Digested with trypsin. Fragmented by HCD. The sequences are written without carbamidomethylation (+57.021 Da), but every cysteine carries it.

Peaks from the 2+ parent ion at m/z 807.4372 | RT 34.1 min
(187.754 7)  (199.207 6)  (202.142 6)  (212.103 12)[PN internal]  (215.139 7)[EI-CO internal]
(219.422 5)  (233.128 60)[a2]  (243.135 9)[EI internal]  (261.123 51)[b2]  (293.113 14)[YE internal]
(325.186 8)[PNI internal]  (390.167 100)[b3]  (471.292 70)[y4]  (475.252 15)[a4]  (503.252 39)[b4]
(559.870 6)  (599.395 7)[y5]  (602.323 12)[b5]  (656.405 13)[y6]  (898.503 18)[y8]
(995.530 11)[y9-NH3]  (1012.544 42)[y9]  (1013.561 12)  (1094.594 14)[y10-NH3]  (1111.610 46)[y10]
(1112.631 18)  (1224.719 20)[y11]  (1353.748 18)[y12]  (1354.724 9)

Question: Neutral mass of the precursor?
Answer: Subtract 1.00728 from the m/z and multiply the result by 2: 1612.860 Da.

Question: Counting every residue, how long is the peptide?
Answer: The peptide is 14 residues long.

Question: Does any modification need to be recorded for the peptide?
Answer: Negative.

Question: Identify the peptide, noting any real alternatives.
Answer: PYEIVNNQGKPNIK (confidence 0.99)

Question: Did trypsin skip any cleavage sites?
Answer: No, none.

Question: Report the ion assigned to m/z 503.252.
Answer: That's b4 at m/z 503.252, in other words the first 4 residues (PYEI), charge 1+.